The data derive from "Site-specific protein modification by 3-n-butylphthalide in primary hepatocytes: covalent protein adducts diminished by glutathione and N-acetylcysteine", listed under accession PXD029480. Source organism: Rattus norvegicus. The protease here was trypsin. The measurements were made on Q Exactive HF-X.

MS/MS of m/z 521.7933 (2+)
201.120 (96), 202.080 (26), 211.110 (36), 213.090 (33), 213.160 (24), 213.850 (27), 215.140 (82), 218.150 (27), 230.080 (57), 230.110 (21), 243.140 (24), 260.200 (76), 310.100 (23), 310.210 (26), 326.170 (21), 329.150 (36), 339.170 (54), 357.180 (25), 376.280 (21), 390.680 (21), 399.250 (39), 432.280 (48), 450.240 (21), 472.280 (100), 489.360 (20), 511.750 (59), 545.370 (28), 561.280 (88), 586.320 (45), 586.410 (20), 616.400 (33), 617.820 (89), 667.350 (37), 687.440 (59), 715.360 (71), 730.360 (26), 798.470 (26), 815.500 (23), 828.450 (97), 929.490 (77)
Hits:
1) ITLENPDIK, 0.99
Modifications: none
Formula: C46H79N11O16
Theoretical neutral mass: 1041.5706 Da
Backbone bonds with an ion: 6 of 8
Observed mass: 1041.572 Da
Matched peaks: b2 at 215.140 | y2 at 260.200 | b3-H2O at 310.210 | internal PDI at 326.170 | internal LEN-H2O at 339.170 | internal LEN at 357.180 | y4 at 472.280 | y5 at 586.320 | y6 at 715.360 | y7 at 828.450 | y8 at 929.490